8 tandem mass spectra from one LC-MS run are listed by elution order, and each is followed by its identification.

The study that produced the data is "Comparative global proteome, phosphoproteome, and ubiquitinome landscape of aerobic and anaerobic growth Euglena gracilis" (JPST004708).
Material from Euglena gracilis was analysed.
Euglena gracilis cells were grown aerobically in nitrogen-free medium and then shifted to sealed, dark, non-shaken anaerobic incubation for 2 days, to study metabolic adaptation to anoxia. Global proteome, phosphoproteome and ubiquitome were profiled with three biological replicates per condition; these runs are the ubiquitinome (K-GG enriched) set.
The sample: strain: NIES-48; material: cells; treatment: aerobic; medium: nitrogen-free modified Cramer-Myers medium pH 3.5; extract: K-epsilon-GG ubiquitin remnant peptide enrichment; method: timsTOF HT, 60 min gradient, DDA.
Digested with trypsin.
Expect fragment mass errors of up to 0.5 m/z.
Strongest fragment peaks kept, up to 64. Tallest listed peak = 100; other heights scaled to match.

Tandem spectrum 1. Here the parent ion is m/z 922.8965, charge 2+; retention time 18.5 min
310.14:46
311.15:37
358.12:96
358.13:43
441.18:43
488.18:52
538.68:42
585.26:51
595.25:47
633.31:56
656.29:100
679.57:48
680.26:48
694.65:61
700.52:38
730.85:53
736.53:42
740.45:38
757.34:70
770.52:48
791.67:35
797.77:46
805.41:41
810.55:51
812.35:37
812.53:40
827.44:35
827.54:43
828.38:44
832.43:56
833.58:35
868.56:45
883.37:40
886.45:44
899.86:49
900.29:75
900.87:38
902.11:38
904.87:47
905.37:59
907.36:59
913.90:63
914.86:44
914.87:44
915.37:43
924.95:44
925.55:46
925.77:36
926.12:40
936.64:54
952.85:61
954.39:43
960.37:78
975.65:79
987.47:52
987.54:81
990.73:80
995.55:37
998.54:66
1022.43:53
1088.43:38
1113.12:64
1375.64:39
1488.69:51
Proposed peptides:
#1 GHYLNATAGTC[Carbamidomethyl]EEMYK (99%)
Peak identities: 310.14 y2; 441.18 y3; 960.37 y7; 1088.43 y9; 595.25 y10^2; 358.12 b3; 585.26 b5; 656.29 b6; 757.34 b7; 828.38 b8; 913.90 precursor-H2O^2

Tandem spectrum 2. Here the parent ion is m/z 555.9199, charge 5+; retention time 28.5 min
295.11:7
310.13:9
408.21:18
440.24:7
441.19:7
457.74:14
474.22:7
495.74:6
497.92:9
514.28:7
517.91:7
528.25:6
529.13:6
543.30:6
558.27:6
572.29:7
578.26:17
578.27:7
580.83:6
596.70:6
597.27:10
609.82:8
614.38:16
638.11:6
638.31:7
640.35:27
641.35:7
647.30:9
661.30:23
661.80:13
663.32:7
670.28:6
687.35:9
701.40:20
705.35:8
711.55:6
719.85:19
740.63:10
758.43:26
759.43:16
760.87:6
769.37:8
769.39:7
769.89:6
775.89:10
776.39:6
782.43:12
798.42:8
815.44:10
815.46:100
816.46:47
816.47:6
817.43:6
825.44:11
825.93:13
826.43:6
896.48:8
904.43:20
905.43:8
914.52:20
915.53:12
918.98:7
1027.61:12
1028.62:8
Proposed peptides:
#1 VLQDSKLDKASVHEVVLVGGSTRIPK (90%)
Peak identities: 614.38 y5; 701.40 y6; 758.43 y7; 815.46 y8; 408.21 y8^2; 914.52 y9; 457.74 y9^2; 1027.61 y10; 543.30 b5; 711.55 b13^2; 775.89 b14^2; 825.93 b15^2; 798.42 y8-NH3; 896.48 y9-H2O; 759.43 y7 13C; 816.46 y8 13C; 915.53 y9 13C; 1028.62 y10 13C

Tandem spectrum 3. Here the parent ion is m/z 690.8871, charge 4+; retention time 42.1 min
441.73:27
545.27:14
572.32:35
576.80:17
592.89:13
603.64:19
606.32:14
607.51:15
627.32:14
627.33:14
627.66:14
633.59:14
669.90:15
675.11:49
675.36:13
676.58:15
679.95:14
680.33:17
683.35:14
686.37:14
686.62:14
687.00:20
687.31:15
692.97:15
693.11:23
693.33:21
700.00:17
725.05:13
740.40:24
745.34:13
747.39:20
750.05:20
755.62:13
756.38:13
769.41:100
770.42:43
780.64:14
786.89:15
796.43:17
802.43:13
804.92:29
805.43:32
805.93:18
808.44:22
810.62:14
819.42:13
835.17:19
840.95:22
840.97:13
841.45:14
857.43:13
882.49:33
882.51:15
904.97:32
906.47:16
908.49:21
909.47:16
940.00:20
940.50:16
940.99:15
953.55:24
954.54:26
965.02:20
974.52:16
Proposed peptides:
#1 VANRGLSAIAQAESLRYKLM[Oxidation]GGLAVR (90%)
Peak identities: 572.32 y6; 740.40 y13^2; 805.43 y14^2; 904.97 y16^2; 940.00 y17^2; 769.41 b8; 882.49 b9; 953.55 b10; 819.42 b16^2; 965.02 b18^2; 680.33 b7-H2O; 770.42 b8 13C

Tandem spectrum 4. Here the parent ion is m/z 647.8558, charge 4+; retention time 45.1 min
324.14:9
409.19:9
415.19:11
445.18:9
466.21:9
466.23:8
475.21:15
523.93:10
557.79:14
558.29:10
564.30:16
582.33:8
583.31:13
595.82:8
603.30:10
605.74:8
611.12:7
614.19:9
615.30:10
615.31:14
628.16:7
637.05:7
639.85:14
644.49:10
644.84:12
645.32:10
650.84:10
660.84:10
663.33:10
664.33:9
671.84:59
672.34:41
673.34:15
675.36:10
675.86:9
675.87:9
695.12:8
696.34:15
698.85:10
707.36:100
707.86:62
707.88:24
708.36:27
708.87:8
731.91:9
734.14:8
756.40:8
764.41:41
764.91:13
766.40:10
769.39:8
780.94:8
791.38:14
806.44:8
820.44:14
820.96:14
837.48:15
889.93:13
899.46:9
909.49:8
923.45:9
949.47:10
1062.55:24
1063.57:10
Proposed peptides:
#1 SVHEPLQTGLIAIDAM[Oxidation]IPIGRGQR (90%)
Peak identities: 671.84 y12^2; 707.36 y13^2; 820.44 y15^2; 899.46 y17^2; 324.14 b3; 663.33 b6; 791.38 b7; 949.47 b9; 475.21 b9^2; 1062.55 b10; 766.40 y7-NH3; 764.41 y14^2 or b15-H2O^2; 1063.57 b10 13C

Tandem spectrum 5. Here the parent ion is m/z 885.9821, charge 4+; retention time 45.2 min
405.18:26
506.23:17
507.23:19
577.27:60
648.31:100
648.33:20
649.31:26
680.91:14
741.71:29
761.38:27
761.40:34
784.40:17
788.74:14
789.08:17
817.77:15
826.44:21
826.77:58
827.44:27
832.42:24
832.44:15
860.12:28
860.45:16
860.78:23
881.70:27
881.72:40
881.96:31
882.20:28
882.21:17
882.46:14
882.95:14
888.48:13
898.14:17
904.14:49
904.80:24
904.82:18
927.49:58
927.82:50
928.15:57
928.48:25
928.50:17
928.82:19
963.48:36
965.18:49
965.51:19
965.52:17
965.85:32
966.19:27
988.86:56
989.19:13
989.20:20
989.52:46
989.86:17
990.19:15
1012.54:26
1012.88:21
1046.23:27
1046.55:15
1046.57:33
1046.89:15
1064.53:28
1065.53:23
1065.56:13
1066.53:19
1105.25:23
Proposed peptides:
#1 TKPHINIGTIGHVDHGKTTLTAAITMALAATGNSK (90%)
Peak identities: 405.18 y4; 506.23 y5; 577.27 y6; 648.31 y7; 761.40 y8; 832.42 y9; 963.48 y10; 1064.53 y11; 826.77 b24^3; 927.49 b27^3; 965.18 b28^3; 988.86 y30^3 or b29^3; 1046.55 y11-H2O or b31^3; 881.72 precursor-H2O^4; 1065.53 y11 13C

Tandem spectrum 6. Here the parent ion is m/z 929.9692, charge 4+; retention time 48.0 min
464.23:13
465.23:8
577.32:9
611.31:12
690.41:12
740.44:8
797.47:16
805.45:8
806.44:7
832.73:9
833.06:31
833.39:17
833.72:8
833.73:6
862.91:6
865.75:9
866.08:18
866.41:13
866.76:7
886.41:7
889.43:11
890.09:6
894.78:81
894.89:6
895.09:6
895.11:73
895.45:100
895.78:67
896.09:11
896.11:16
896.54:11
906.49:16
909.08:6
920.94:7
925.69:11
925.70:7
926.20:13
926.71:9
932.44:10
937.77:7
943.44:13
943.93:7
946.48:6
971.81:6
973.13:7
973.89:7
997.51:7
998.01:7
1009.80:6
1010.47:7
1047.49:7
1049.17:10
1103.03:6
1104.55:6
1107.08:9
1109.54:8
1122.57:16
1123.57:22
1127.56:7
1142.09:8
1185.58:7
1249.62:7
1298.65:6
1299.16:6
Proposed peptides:
#1 TGAGFKAGVKDYRLTYYTPDYQVSETDILAAFR (90%)
Peak identities: 464.23 y4; 577.32 y5; 690.41 y6; 805.45 y7; 906.49 y8; 1122.57 y10; 611.31 y11^2; 862.91 y15^2; 895.78 y22^3; 946.48 b17^2; 1103.03 b20^2; 833.06 b22^3; 866.08 b23^3; 894.78 b24^3; 1104.55 y10-H2O; 925.69 precursor-H2O^4

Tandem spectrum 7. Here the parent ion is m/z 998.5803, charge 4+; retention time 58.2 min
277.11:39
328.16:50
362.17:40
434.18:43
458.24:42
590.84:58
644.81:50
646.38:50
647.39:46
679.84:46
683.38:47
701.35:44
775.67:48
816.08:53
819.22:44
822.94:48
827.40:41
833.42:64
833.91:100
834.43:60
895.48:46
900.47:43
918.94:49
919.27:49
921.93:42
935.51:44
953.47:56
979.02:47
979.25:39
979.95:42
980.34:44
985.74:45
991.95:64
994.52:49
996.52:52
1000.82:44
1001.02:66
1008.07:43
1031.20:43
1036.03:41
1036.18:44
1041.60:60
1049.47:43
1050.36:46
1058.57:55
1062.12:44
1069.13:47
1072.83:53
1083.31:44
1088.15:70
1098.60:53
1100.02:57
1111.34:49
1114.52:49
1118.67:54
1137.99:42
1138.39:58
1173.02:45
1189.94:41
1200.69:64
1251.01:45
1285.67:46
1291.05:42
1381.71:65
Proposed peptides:
#1 FLTLAVRNDEELNKLLSGVTIASGGVLPNIQQVLLKK (90%)
Peak identities: 1062.12 y21^2; 1118.67 y22^2; 362.17 b3; 979.25 b17^2

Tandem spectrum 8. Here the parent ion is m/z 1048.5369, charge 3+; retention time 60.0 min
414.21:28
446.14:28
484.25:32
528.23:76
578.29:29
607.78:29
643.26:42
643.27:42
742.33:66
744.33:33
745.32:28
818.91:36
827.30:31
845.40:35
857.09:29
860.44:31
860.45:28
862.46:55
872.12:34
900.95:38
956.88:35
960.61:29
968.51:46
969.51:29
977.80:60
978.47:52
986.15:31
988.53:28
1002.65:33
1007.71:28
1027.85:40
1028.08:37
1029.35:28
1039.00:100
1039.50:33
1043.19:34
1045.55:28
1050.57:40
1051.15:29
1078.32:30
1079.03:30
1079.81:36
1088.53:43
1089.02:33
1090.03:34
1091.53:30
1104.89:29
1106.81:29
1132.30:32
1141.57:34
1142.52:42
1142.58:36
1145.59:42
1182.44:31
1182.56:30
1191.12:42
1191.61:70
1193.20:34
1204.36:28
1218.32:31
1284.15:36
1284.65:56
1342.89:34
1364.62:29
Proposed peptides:
#1 VLNSYWVNADAIYKYFEVILVDPM[Oxidation]HK (90%)
Peak identities: 528.23 y4; 643.27 y5; 742.33 y6; 968.51 y8; 1141.57 y19^2; 1191.61 y20^2; 1284.65 y21^2; 977.80 y24^3; 414.21 b4; 862.46 b7; 900.95 b15^2; 1039.00 b17^2; 1088.53 b18^2; 1182.56 y20-NH3^2 or y20-H2O^2; 969.51 y8 13C